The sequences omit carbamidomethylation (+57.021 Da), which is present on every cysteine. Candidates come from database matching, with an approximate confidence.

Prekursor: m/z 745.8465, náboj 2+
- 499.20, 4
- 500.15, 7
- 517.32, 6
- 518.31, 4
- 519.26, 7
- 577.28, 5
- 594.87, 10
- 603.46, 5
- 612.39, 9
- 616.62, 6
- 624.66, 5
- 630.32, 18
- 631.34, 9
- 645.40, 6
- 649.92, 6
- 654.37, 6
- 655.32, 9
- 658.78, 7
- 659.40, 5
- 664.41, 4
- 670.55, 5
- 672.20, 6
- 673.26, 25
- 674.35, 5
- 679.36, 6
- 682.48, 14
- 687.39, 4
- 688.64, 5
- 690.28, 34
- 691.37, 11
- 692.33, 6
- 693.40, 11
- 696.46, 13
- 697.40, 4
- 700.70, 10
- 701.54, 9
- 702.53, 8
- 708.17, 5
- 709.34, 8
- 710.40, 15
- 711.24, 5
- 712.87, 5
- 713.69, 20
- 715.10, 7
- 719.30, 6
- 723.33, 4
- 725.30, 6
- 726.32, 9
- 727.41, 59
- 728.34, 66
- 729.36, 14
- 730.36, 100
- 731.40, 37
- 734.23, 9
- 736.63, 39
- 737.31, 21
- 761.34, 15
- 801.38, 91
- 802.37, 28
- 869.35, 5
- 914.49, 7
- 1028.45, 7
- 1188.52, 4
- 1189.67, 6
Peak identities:
- y5+, 519.26
- b5+, 577.28
- y11++, 594.87
- b6-H2O+, 672.20
- b6-NH3+, 673.26
- b6-NH3+ iso1, 674.35
- b6+, 690.28
- b6+ iso1, 691.37
- y7+, 730.36
- y7+ iso1, 731.40
- precursor-H2O++, 736.63
- b7+, 761.34
- y8+, 801.38
- y8+ iso1, 802.37
- y9+, 914.49
- y10+, 1028.45
- y11+, 1188.52
Rank 1: SSQCNIAPNGGVMR
Chance of being right: 0.99
Mods: only the fixed ones; Calculated mass: 1489.6766 Da; Cleavages seen: 6 of 13; Observed mass: 1489.678 Da; Order taken from the database: S1-Q3, P8-N9, G10-R14

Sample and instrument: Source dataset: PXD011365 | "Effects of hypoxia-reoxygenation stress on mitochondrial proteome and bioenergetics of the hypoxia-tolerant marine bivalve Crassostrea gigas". Organism of origin: Magallana gigas. Conditions of this sample: material: gill mitochondria; extract: phosphoprotein-enriched mitochondrial proteins. Cleavage enzyme: trypsin. Fragment m/z values are accurate only to about 0.5.